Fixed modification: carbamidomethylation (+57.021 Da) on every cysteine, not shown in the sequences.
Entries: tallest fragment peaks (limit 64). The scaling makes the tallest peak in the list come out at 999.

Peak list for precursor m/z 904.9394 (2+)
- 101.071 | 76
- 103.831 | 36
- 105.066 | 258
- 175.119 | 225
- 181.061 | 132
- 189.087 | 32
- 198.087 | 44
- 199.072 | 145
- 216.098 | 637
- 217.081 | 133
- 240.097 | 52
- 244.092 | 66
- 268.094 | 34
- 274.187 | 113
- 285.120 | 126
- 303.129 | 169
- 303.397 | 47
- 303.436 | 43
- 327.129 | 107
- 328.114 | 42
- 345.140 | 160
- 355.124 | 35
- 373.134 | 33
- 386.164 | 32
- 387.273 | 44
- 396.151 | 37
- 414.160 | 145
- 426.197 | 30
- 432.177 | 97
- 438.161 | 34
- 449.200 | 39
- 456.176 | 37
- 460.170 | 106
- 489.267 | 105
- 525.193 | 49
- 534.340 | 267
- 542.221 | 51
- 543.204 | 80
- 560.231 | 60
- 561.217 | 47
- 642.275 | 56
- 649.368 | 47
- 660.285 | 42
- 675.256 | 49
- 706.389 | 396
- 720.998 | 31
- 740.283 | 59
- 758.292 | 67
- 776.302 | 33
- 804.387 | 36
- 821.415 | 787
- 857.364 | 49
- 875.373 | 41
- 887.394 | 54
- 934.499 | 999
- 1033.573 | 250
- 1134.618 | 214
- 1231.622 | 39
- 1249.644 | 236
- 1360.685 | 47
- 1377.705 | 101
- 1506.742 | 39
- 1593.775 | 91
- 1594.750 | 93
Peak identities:
y1+ +R 175.119
y2+ +V 274.187
y3+ +I 387.273
y4+ +F 534.340
y5+ +D 649.368
y6+ +G 706.389
y7+ +N(+0.98) 821.415
y8+ +L 934.499
y9+ +V 1033.573
y10+ +T 1134.618
y11+ +D 1249.644
y12+ +Q 1377.705
y13+ +E 1506.742
y14+ +S 1593.775
b2+ +SQ 216.098
b3+ +S 303.129
b4+ +E 432.177
b5+ +Q 560.231
b6+ +D 675.256
b7+ +T 776.302
b8+ +V 875.373
y7-NH3+ 804.387
y11-H2O+ 1231.622
y12-NH3+ 1360.685
b2-H2O+ 198.087
b2-NH3+ 199.072
b3-H2O+ 285.120
b4-H2O+ 414.160
b5-H2O+ 542.221
b5-NH3+ 543.204
b7-H2O+ 758.292
b8-H2O+ 857.364
int(SE-CO) 189.087
int(SE) 217.081
int(QD) 244.092
int(QSE-H2O) 327.129
int(QSE) 345.140
int(EQD-H2O) 355.124
int(EQD) 373.134
int(SEQD) 460.170
immonium Q 101.071
Call: SQSEQDTVLN(+0.98)GDFIVR
P(correct): 0.99
Modifications: deamidation on N10
Molecular formula: C76H121N21O30
Monoisotopic mass: 1807.8588 Da
Explained intensity: 82%
Cleavages seen: 14 of 15
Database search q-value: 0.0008
Protein match: Inter alpha-trypsin inhibitor, heavy chain 4 (Itih4, A6X935)
Protein positions: 225-240
Neutral mass: 1807.864 Da
Order taken from the database: S1-Q2

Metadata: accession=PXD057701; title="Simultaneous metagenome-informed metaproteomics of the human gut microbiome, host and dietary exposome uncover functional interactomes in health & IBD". Species in the dataset: Homo sapiens and Mus musculus. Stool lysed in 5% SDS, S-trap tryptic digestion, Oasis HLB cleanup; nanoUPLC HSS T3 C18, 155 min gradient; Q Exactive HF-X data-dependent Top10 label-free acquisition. Protein cleavage by trypsin. The data were collected using HCD fragmentation.